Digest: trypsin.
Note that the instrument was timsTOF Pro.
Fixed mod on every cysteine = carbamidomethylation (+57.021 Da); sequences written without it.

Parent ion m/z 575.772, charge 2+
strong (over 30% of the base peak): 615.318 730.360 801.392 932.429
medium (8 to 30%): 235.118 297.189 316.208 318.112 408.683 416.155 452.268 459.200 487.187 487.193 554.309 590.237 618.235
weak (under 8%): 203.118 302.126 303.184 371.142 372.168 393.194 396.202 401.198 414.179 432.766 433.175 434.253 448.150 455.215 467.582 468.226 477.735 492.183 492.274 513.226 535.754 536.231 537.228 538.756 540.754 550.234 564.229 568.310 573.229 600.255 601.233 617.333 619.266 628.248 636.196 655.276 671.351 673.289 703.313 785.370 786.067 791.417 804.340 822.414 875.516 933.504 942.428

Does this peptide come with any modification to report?
No, none.

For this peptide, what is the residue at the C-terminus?
Lysine [K].

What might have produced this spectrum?
AFMADYHPAK
Match probability: 99%
Lower-ranked matches: none

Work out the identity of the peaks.
* 801.392 = y_7
* 932.429 = y_8
* 730.360 = y_6
* 615.318 = y_5
* 318.112 = MAD internal
* 487.193 = ADYH internal
* 452.268 = y_4
* 416.155 = DYH internal
* 434.253 = y_4-18
* 401.198 = y_7^2